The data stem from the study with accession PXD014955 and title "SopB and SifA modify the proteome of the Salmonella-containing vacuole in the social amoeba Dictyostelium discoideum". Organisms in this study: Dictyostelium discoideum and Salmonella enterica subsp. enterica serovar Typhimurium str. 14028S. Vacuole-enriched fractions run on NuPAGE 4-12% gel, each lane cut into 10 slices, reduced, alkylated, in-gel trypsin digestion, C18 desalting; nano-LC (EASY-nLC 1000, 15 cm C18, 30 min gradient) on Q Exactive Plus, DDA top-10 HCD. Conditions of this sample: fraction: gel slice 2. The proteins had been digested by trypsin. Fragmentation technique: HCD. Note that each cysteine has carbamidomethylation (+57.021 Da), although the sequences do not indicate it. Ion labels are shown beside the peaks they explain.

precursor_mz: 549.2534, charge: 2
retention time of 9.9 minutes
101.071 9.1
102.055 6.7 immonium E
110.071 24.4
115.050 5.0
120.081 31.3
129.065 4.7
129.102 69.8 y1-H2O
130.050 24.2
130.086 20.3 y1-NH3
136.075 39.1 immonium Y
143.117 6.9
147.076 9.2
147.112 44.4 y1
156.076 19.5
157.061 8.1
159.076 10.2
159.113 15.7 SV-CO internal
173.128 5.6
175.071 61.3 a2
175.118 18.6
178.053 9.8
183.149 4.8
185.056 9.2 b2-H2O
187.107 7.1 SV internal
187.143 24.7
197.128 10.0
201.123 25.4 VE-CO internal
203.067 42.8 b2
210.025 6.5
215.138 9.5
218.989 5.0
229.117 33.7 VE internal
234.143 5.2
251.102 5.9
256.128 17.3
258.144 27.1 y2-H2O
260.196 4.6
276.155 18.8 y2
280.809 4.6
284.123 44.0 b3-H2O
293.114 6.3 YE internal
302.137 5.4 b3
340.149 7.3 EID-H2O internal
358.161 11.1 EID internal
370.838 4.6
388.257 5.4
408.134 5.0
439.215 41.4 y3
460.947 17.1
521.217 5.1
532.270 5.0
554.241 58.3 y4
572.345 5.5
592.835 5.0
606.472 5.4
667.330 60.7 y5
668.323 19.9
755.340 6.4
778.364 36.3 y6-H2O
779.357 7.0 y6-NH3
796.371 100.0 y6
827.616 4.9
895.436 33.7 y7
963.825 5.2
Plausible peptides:
1. DSVEIDYEK	99%
Mods: none | Formula: C47H72N10O20 | Error: -0.2 ppm | Intensity explained: 69% | Bond coverage: 7 of 8 | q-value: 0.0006 | Protein match: Actin-binding protein F (abpF, Q54ET6) | Residues: 2150-2158 | Protein's organism: Dictyostelium discoideum